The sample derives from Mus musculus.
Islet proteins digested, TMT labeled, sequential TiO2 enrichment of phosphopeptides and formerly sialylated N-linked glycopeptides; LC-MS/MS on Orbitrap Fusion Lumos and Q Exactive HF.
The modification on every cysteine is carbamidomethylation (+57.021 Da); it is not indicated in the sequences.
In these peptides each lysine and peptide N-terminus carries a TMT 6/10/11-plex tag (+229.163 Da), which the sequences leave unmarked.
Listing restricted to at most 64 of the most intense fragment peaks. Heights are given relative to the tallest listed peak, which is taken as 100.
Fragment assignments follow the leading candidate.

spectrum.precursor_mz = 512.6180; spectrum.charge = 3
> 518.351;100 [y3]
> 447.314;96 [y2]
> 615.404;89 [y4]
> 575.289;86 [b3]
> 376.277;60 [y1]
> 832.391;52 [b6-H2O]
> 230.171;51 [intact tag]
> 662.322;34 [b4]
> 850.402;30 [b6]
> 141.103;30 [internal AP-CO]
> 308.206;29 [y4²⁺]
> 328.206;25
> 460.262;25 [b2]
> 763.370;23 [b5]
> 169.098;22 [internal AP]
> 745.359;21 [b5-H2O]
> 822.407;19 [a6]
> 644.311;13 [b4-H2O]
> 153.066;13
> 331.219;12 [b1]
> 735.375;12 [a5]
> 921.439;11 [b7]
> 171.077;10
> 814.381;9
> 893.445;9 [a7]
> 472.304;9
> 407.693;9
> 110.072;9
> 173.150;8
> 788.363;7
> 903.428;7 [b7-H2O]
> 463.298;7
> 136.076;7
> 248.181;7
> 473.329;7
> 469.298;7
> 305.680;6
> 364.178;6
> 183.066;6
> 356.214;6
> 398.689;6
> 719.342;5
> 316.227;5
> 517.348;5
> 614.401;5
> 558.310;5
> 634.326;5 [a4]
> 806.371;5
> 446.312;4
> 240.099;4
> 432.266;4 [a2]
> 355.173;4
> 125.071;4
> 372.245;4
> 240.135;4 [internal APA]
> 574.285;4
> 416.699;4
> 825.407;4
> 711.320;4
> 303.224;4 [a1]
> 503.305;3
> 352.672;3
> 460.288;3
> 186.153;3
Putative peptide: TEN(+0.98)STSAPAAK
P(correct): 99%
Mods: deamidation on N3
Chemical formula: C59[13C]8H112N14[15N]2O24
Calculated mass: 1534.8244 Da
Share of listed intensity explained: 78%
Backbone bonds with an ion: 10 of 10
Taxon: Mus musculus
Neutral mass: 1534.832 Da